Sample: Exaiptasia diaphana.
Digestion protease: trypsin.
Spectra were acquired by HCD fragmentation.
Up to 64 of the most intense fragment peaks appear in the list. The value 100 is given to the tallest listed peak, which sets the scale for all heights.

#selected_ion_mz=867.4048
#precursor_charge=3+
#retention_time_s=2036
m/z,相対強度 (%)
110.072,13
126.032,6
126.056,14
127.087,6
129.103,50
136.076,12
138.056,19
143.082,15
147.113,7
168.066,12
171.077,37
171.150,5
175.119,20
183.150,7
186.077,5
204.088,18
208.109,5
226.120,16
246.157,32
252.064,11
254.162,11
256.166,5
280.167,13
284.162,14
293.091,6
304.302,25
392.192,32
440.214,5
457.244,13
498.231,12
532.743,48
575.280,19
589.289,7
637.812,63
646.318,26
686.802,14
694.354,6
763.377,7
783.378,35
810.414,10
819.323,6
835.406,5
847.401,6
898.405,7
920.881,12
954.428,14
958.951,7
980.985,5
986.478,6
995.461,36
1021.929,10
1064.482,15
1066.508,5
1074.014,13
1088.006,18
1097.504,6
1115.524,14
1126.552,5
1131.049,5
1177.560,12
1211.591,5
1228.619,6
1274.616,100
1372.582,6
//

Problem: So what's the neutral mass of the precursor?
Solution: Take the m/z, subtract 1.00728, multiply what remains by 3, and you get 2599.193 Da.

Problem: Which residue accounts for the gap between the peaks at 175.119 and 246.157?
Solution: The peaks are 71.038 apart, matching alanine (A) with residue mass 71.037.

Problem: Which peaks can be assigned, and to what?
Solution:
175.12	y1+
246.16	y2+
575.28	y5+
646.32	y6+
783.38	y7+
392.19	y7++
898.41	y8+
995.46	y9+
498.23	y9++
1372.58	y12+
686.80	y12++
457.24	b4+
986.48	b9+
1115.52	b10+
1228.62	b11+
1064.48	y10-H3PO4+
532.74	y10-H3PO4++
1177.56	y11-H3PO4+
589.29	y11-H3PO4++
1274.62	y12-H3PO4+
637.81	y12-H3PO4++
694.35	y13-H3PO4++
440.21	b4-NH3+
1097.50	b10-H2O+
1211.59	b11-NH3+
143.08	int(AA)
110.07	imm. H

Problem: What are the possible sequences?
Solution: VDKNGLEETEIPLS[Phospho]PDHAAEEAR
Confidence: 0.99

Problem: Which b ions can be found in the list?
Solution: b4, b9, b10 and b11.